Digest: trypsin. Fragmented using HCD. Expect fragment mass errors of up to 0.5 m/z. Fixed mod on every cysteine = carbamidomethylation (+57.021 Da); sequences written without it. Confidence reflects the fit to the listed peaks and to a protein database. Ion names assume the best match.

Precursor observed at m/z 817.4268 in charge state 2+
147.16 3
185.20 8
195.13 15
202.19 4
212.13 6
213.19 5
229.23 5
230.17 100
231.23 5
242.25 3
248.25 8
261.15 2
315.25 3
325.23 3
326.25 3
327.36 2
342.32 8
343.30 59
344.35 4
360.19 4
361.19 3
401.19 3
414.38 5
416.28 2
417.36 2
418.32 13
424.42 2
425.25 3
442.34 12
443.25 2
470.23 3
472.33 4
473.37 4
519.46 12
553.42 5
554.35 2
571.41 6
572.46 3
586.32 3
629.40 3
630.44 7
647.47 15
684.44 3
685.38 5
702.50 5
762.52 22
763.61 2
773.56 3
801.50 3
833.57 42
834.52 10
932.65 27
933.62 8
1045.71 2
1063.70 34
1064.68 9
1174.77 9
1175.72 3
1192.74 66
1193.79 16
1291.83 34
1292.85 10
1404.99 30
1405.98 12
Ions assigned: {"147.16": "y_1 +K", "248.25": "y_2 +T", "418.32": "y_4 +GL", "519.46": "y_5 +T", "647.47": "y_6 +Q", "762.52": "y_7 +D", "833.57": "y_8 +A", "417.36": "y_8^2+", "932.65": "y_9 +V", "1063.70": "y_10 +M", "1192.74": "y_11 +E", "1291.83": "y_12 +V", "1404.99": "y_13 +L", "230.17": "b_2 +TQ", "343.30": "b_3 +L", "442.34": "b_4 +V", "571.41": "b_5 +E", "702.50": "b_6 +M", "801.50": "b_7 +V", "629.40": "y_6-18", "630.44": "y_6-17", "1045.71": "y_10-18", "1174.77": "y_11-18", "212.13": "b_2-18", "325.23": "b_3-18", "326.25": "b_3-17", "424.42": "b_4-18", "425.25": "b_4-17", "553.42": "b_5-18", "684.44": "b_6-18", "685.38": "b_6-17", "202.19": "a_2", "315.25": "a_3", "414.38": "a_4", "773.56": "a_7", "443.25": "b_4 13C", "763.61": "y_7 13C", "834.52": "y_8 13C", "933.62": "y_9 13C", "1064.68": "y_10 13C", "1193.79": "y_11 13C", "1292.85": "y_12 13C", "1405.98": "y_13 13C"}
Call: TQLVEMVADQTGLTK - 99%
Mods: none; Error: -0.1 ppm; Matched intensity: 87%; Cleavages seen: 12 of 14; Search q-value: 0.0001; Protein: DNA-binding protein HU (hup, Q9RZ89); Protein's organism: Deinococcus radiodurans; Order not fixed by the main ion series: T1-Q2, G12-L13